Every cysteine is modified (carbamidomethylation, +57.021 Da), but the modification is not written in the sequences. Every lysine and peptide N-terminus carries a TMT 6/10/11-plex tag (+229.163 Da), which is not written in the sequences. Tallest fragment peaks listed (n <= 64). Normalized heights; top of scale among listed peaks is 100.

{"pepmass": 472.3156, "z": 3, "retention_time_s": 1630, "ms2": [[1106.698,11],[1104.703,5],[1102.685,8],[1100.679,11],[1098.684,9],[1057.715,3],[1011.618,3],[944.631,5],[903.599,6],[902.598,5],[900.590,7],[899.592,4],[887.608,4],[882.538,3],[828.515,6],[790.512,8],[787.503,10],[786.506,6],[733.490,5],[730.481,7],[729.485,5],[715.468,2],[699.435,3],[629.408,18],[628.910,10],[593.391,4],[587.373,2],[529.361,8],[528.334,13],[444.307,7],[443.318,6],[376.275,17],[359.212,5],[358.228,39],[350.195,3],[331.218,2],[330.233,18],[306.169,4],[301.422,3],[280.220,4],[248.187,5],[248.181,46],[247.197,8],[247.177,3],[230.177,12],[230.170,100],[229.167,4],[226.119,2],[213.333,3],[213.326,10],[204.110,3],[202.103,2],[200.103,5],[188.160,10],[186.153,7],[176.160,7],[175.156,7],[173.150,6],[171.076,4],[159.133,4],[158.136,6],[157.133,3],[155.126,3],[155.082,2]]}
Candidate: QLGPGKK
Confidence: 95%
Modified residues: only the fixed ones | Formula: C56[13C]12H118N13[15N]3O15 | Mass error: -1.9 ppm | Explained intensity: 39% | Source protein: Excitatory amino acid transporter 2 (Slc1a2, P43006) | Location: 152-158 | Protein's organism: Mus musculus | Precursor neutral mass: 1413.925 Da
Marked peaks: y1 = 376.275; y4 = 887.608; y4^2+ = 444.307; y5 = 944.631; y6 = 1057.715; y6^2+ = 529.361; b1 = 358.228; b3 = 528.334; a1 = 330.233; a2 = 443.318; whole tag = 230.170

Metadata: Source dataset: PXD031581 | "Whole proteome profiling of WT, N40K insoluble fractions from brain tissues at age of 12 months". Sampled organism(s): Mus musculus. Sample details: run type: fraction series; material: hippocampus; time: 12 months of age; extract: RIPA-insoluble fraction (8 M urea, 2% SDS); tmt mix: wild type and N40K transgenic; fraction: 28. Peptides were generated by digestion with trypsin. Run on Q Exactive HF, fragmented with HCD.